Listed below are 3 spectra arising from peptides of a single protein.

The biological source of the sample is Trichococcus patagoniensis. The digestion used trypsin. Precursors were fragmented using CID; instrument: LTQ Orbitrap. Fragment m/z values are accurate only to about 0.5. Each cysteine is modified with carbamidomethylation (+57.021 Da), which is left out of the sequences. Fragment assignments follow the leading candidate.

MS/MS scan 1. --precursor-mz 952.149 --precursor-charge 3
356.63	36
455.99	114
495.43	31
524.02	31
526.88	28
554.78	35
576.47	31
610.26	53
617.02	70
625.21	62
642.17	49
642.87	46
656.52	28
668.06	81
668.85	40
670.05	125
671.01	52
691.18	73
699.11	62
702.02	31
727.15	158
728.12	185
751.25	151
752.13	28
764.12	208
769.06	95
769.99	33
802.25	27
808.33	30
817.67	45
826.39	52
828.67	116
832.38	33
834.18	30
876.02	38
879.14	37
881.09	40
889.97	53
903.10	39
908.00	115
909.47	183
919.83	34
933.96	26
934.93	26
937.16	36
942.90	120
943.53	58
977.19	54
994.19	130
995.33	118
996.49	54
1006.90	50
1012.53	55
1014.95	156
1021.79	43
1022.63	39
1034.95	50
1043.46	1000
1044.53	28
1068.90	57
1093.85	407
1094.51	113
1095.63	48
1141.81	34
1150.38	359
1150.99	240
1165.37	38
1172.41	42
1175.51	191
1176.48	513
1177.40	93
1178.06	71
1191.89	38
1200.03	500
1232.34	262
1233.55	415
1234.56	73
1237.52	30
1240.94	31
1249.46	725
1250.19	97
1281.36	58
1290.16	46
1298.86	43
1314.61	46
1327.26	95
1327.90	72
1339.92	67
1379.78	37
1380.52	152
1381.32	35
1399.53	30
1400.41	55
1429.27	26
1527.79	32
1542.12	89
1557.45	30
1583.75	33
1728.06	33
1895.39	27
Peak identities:
* 728.12 = y13²⁺
* 1014.95 = y18²⁺
* 1043.46 = y19²⁺
* 1093.85 = y20²⁺
* 1150.38 = y21²⁺
* 1200.03 = y22²⁺
* 1249.46 = y23²⁺
* 1327.90 = y25²⁺
* 826.39 = b9
* 889.97 = b18²⁺
* 1012.53 = b20²⁺
* 1380.52 = y12-NH3
* 751.25 = b8-H2O
* 752.13 = b8-H2O M+1
* 1381.32 = y12-NH3 M+1
Rank 1: AEGVVVLTGMNTEVGHIANMLQNAEEK (very high)

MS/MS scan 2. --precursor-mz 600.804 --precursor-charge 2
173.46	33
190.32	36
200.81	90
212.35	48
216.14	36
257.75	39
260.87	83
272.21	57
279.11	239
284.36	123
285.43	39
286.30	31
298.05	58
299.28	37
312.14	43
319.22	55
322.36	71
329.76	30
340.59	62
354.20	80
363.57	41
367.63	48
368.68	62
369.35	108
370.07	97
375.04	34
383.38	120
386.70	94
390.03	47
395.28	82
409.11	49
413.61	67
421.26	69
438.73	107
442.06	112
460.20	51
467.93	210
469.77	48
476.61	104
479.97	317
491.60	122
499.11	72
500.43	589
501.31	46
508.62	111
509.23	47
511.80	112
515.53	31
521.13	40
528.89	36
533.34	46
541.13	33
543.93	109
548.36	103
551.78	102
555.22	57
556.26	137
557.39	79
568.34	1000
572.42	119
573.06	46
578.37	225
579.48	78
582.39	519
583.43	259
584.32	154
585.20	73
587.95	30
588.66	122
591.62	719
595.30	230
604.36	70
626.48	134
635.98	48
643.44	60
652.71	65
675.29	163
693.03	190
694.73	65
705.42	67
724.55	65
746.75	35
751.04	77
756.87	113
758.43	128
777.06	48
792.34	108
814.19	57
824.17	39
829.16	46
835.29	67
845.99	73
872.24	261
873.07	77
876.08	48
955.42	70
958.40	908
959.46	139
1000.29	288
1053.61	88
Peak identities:
* 409.11 = y3
* 595.30 = y5
* 758.43 = y6
* 872.24 = y7
* 1000.29 = y8
* 500.43 = y8²⁺
* 200.81 = b2
* 693.03 = b6
* 792.34 = b7
* 955.42 = b8
* 312.14 = b3-NH3
* 675.29 = b6-H2O
* 591.62 = p-H2O²⁺
* 873.07 = y7 M+1
Rank 1: TVQNYSVYAR (very high)

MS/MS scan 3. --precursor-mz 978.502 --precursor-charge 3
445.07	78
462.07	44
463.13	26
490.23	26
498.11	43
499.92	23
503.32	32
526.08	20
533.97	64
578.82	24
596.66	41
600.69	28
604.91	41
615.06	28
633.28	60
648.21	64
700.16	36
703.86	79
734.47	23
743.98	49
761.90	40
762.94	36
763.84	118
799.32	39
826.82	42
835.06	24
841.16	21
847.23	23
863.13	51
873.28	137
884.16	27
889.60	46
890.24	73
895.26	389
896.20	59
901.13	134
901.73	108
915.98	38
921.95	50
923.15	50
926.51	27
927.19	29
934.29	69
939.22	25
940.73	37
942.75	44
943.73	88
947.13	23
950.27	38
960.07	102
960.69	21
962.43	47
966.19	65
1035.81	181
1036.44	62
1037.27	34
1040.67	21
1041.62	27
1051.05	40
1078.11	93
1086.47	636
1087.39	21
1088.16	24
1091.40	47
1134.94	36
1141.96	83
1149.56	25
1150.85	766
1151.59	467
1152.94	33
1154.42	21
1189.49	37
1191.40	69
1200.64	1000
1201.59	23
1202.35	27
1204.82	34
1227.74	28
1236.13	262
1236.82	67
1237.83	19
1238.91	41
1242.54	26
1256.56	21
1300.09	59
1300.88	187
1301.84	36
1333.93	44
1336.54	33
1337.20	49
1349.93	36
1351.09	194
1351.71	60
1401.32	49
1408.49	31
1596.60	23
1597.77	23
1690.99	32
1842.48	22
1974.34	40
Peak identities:
* 1242.54 = y11
* 763.84 = y14²⁺
* 921.95 = y17²⁺
* 1035.81 = y19²⁺
* 1086.47 = y20²⁺
* 1150.85 = y21²⁺
* 1200.64 = y22²⁺
* 1236.13 = y23²⁺
* 1300.88 = y24²⁺
* 1351.09 = y25²⁺
* 901.13 = y25³⁺
* 633.28 = b6
* 1091.40 = b10
* 1141.96 = y21-H2O²⁺
* 895.26 = y25-H2O³⁺
Rank 1: MTTEAVETDLVFAGLIGMIDPERPEAK (very high)

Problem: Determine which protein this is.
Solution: P-type Ca(2+) transporter (C8U37_10563, A0A2T5IMW7).

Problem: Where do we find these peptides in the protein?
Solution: AEGVVVLTGMNTEVGHIANMLQNAEEK (210-236), MTTEAVETDLVFAGLIGMIDPERPEAK (501-527), TVQNYSVYAR (587-596).

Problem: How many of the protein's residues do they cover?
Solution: Sequence coverage is 7% (64 of 890 residues).